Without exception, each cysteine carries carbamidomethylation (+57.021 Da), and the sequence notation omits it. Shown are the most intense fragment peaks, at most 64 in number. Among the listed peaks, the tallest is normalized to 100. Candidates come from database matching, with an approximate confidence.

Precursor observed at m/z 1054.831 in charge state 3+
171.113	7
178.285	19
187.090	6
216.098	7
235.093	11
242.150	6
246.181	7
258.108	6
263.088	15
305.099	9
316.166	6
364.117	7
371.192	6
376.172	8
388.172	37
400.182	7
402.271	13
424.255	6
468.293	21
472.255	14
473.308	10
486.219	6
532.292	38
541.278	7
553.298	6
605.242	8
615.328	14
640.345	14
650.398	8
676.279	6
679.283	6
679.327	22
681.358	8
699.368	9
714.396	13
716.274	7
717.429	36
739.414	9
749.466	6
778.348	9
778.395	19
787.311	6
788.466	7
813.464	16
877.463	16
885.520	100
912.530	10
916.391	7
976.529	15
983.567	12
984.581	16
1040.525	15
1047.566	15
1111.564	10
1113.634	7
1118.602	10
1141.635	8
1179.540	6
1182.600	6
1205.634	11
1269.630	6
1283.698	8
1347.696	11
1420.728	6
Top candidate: MMLTDSVSSVQIEDAASQSAAYVVM[Oxidation]PM[Oxidation]RL
Est. probability: 90%
PTMs: oxidation on M25 and oxidation on M27 | Formula: C132H220N34O47S4 | Monoisotopic mass: 3161.4753 Da | Intensity explained: 41% | Bonds covered: 13 of 28 | Organism: Escherichia coli | Stretches of unproven order: T4-S6, S8-Q11, I12-Q18, P26-L29
Annotated peaks: 532.292 = y4, 679.327 = y5, 778.395 = y6, 877.463 = y7, 1040.525 = y8, 1111.564 = y9, 1182.600 = y10, 1269.630 = y11, 263.088 = b2, 376.172 = b3, 679.283 = b6, 778.348 = b7, 1179.540 = b11, 468.293 = y4-CH4SO, 615.328 = y5-CH4SO, 714.396 = y6-CH4SO, 813.464 = y7-CH4SO, 976.529 = y8-CH4SO, 1047.566 = y9-CH4SO, 1118.602 = y10-CH4SO, 1205.634 = y11-CH4SO, 1420.728 = y13-CH4SO, 235.093 = a2, 258.108 = int DAA, 371.192 = int QIE, 486.219 = int QIED

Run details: The sample was prepared from Escherichia coli. Anti-FLAG pulldown with TEV elution; sulfo-SDA crosslinking (50-1000 µM) with UV stimulation at 365 nm; LysC/trypsin digestion; Superdex peptide SEC fractionation; nanoLC on 50 cm EASY-Spray C18; Orbitrap Fusion Lumos DDA with HCD; xiSEARCH. Experimental condition: run type: fraction series; strain: K12; material: affinity pull-down eluate from cell lysate; genotype: SPA-tagged nusG; treatment: anti-FLAG pull-down, bait NusG; extract: sulfo-SDA crosslinked tryptic peptides, peptide size exclusion fraction; fraction: SEC fraction 06. Protease: trypsin. What were the spectra measured on? Orbitrap Fusion Lumos.